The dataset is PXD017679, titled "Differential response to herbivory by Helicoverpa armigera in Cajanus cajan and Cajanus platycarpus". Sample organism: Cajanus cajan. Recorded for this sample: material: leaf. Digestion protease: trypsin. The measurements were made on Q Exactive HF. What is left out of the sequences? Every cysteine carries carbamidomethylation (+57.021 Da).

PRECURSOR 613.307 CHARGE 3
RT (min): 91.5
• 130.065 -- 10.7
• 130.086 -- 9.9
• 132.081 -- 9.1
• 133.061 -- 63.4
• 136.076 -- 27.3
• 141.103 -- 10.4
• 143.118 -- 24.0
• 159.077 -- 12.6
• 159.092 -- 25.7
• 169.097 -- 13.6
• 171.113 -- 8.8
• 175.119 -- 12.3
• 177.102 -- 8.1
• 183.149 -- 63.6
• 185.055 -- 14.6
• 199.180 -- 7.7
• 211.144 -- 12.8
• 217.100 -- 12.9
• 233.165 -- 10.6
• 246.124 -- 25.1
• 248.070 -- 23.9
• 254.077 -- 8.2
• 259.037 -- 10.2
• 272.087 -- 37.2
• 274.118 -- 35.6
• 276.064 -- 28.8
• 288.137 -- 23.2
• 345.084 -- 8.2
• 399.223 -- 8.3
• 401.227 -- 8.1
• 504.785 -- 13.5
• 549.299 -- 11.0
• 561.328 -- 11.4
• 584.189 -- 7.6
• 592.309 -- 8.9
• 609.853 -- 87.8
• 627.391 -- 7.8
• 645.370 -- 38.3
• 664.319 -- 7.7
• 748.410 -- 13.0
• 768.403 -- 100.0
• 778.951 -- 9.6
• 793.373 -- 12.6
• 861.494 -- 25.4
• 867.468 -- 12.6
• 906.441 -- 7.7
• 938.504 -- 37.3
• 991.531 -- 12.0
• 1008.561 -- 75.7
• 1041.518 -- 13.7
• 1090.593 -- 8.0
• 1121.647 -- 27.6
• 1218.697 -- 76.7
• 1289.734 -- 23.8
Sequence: DCSWAPIFIRPSNFK (confident)
Modifications: only the fixed ones | Explained intensity: 55% | Backbone bonds with an ion: 8 of 14 | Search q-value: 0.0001 | From protein: NADPH--cytochrome P450 reductase (KK1_008496, A0A151TQI8) | Protein positions: 520-534 | Species: Cajanus cajan
Peaks accounted for: 592.309 is y5; 748.410 is y6; 861.494 is y7; 1008.561 is y8; 504.785 is y8++; 1121.647 is y9; 561.328 is y9++; 1218.697 is y10; 609.853 is y10++; 1289.734 is y11; 645.370 is y11++; 276.064 is b2; 130.086 is y1-NH3; 991.531 is y8-NH3; 345.084 is b3-H2O; 248.070 is a2; 141.103 is int. AP-CO; 169.097 is int. AP; 183.149 is int. PI-CO; 211.144 is int. PI; 246.124 is int. SW-CO; 274.118 is int. SW; 159.092 is immonium W